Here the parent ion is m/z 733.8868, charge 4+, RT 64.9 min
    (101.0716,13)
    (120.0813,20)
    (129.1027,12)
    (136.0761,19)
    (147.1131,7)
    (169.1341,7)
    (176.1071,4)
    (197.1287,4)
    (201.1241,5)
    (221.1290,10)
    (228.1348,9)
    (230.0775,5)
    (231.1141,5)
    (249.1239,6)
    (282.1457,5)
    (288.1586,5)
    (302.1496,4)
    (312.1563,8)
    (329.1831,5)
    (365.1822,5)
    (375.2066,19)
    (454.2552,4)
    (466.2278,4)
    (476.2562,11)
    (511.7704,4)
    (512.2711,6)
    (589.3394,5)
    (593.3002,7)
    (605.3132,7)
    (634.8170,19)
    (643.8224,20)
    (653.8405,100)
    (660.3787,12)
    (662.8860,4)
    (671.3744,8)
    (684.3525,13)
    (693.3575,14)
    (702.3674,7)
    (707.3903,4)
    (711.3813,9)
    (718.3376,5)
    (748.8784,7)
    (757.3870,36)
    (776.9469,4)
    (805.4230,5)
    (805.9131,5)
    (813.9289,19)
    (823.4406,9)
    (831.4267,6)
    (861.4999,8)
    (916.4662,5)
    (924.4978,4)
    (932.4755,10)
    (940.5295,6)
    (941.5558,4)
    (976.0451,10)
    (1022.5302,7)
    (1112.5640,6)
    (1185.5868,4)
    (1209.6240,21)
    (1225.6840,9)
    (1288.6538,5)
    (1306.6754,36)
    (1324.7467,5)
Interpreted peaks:
y(1): 147.1131
y(3): 375.2066
y(4): 476.2562
y(5): 589.3394
y(6): 660.3787
y(7): 823.4406
y(10): 1112.5640
y(11): 1209.6240
y(11)²⁺: 605.3132
y(12): 1306.6754
y(12)²⁺: 653.8405
b(6): 711.3813
b(8)²⁺: 454.2552
b(9): 1022.5302
b(9)²⁺: 511.7704
b(10): 1185.5868
b(10)²⁺: 593.3002
b(11)²⁺: 643.8224
b(12)²⁺: 693.3575
b(13)²⁺: 757.3870
b(14)²⁺: 813.9289
y(1)-H2O: 129.1027
y(7)-H2O: 805.4230
y(12)-H2O: 1288.6538
b(11)-H2O²⁺: 634.8170
b(12)-H2O²⁺: 684.3525
b(13)-NH3²⁺: 748.8784
PV-CO internal: 169.1341
PV internal: 197.1287
TV internal: 201.1241
VQ internal: 228.1348
PPS internal: 282.1457
PVD internal: 312.1563
TVQ internal: 329.1831
imm(Q): 101.0716
imm(Y): 136.0761
Interpretation: KPKNENPVDYTVQIPPSTTYAITPMK
Reliability: firm, 99%
Precursor error: +4.4 ppm; Protein's organism: Homo sapiens; Measured neutral mass: 2931.518 Da; Order not shown by the fragments: K1-N6, P7-V8, S17-T19, P24-M25

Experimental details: The sample analysed here came from Homo sapiens. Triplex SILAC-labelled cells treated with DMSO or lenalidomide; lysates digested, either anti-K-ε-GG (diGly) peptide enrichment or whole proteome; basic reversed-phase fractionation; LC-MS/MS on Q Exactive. Sample details: extract: whole proteome; method: triplex SILAC (light/medium/heavy), basic reversed-phase fractionation, Q Exactive; silac mix: light DMSO, medium lenalidomide 1 uM, heavy lenalidomide 10 uM; fraction: 12. Proteolysis was carried out with trypsin. Frag. method: HCD.